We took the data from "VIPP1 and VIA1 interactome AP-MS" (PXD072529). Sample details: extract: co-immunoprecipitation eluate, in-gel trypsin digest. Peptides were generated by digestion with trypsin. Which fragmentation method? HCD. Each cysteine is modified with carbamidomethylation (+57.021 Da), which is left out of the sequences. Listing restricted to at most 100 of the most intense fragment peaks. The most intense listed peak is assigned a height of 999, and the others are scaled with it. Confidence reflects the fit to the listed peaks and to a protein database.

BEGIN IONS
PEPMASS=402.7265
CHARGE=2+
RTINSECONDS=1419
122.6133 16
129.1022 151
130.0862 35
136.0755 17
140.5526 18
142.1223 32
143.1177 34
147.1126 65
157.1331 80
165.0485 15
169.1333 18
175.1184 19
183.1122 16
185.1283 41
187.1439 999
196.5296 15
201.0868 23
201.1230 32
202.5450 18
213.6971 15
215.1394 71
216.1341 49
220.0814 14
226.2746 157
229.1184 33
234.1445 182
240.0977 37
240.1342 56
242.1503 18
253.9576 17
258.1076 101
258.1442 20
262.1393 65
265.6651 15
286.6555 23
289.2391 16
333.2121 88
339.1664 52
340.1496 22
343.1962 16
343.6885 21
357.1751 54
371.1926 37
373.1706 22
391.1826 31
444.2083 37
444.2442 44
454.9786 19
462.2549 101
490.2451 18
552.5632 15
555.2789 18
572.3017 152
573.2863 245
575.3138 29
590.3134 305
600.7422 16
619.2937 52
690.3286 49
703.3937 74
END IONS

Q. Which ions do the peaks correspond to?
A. a2 at 187.1439, y5 at 590.3134, y5-NH3 at 573.2863, y2 at 234.1445, y5-H2O at 572.3017, y1-H2O at 129.1022, y4 at 462.2549, int QE at 258.1076, y3 at 333.2121, y6 at 703.3937, b2 at 215.1394, y1 at 147.1126, int QEV at 357.1751, int QEV-H2O at 339.1664, y2-H2O at 216.1341, y4-H2O at 444.2442, int QE-H2O at 240.0977, int LQE at 371.1926, int QEVS at 444.2083, y1-NH3 at 130.0862, int EV at 229.1184, int EV-CO at 201.1230, y5-H2O²⁺ at 286.6555, y6-NH3²⁺ at 343.6885, int LQ at 242.1503, b3 at 343.1962

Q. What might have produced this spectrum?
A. TLQEVSK (99%)

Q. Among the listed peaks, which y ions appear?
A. y1, y2, y3, y4, y5 and y6.

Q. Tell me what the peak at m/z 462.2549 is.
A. The peak at m/z 462.2549 is assigned to y4, which represents the last 4 residues (EVSK), charge 1+.

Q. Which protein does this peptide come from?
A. Uncharacterized protein (CHLRE_16g659950v5, A8J8M5, Chlamydomonas reinhardtii), residues 652 to 658 (not unique: other genes encoding it, 1).